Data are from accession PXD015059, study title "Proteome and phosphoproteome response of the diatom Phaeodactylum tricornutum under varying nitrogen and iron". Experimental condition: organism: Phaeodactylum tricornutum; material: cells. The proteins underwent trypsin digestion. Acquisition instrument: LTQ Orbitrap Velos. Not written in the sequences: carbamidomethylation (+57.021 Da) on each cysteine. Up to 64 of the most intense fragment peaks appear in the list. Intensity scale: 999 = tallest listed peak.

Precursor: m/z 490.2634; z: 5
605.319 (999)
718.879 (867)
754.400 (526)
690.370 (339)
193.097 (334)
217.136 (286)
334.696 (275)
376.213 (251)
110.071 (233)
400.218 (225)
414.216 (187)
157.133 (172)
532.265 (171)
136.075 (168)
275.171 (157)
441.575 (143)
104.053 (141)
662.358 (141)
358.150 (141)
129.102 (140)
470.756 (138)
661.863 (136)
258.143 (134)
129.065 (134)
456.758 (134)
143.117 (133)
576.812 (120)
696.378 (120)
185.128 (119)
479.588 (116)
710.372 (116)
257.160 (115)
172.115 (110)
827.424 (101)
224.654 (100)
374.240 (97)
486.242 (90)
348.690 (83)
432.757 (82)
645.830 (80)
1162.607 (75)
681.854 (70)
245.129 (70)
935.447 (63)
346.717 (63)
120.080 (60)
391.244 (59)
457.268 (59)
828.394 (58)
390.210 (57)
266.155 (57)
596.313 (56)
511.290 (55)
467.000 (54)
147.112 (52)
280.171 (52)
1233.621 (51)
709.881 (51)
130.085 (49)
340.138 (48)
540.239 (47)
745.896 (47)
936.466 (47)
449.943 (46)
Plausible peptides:
- GYHKPIMLAGGLGNIREEHVQK, firm
Modifications: none | Molecular formula: C108H175N33O30S | Calculated mass: 2446.2903 Da | Precursor mass error: -4.0 ppm | Intensity explained: 73% | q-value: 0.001 | Neutral mass: 2446.281 Da | Stretches of unproven order: G1-H3, P5-I6, N14-E18
Peaks accounted for:
| m/z | ion |
|---|---|
| 104.053 | M immonium |
| 110.071 | H immonium |
| 129.065 | int AG |
| 129.102 | y1-H2O |
| 130.085 | y1-NH3 |
| 136.075 | Y immonium |
| 147.112 | y1 |
| 157.133 | int LA-CO |
| 185.128 | int LA |
| 193.097 | a2 |
| 217.136 | int IM-CO |
| 245.129 | int IM |
| 257.160 | y2-H2O |
| 258.143 | y2-NH3 |
| 275.171 | y2 |
| 340.138 | b3-H2O |
| 348.690 | b6++ |
| 358.150 | b3 |
| 374.240 | y3 |
| 414.216 | b7++ |
| 441.575 | y11+++ |
| 470.756 | b8++ |
| 479.588 | y13+++ |
| 486.242 | b4 |
| 511.290 | y4 |
| 576.812 | y9++ |
| 596.313 | y10-H2O++ |
| 605.319 | y10++ |
| 661.863 | y11++ |
| 681.854 | y12-NH3++ |
| 690.370 | y12++ |
| 696.378 | b6 |
| 709.881 | y13-H2O++ |
| 710.372 | y13-NH3++ |
| 718.879 | y13++ |
| 745.896 | y14-NH3++ |
| 754.400 | y14++ |
| 827.424 | b7 |